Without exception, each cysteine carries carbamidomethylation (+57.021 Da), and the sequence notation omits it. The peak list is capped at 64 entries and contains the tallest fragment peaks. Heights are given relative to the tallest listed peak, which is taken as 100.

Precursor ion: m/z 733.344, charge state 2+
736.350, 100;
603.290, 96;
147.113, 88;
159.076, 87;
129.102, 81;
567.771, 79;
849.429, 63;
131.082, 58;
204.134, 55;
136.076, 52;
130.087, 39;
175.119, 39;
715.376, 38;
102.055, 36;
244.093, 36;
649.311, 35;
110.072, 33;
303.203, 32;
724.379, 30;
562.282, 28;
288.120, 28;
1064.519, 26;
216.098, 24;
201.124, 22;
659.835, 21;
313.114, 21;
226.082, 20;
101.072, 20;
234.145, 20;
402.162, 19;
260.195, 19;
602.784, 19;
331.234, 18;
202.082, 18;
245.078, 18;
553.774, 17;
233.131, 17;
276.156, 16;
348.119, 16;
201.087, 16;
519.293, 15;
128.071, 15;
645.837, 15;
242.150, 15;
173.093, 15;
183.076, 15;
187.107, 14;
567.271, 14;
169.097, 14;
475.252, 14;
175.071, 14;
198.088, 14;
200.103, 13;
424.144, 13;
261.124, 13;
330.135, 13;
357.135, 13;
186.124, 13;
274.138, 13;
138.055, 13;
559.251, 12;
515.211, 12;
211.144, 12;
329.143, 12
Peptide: SAENSQISSSGDVGK
How sure: near certain, 99%
Chemical formula: C57H96N18O27; Calculated mass: 1464.6692 Da; Backbone bonds with an ion: 11 of 14; Precursor neutral mass: 1464.673 Da
Ion assignments: 101.072 Imm-Q; 102.055 Imm-E; 129.102 y1-H2O+; 130.087 y1-NH3+; 131.082 a2+; 147.113 y1+; 159.076 b2+; 186.124 y2-H2O+; 187.107 y2-NH3+; 204.134 y2+; 288.120 b3+; 303.203 y3+; 329.143 internal GDVG; 402.162 b4+; 475.252 y5+; 562.282 y6+; 649.311 y7+; 736.350 y8+; 849.429 y9+; 1064.519 y11+

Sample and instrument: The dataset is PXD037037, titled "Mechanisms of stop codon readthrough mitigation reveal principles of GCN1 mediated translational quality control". Species listed for the study: Caenorhabditis elegans and Homo sapiens. The proteins had been digested by trypsin. How were the spectra acquired? On Q Exactive HF, using HCD.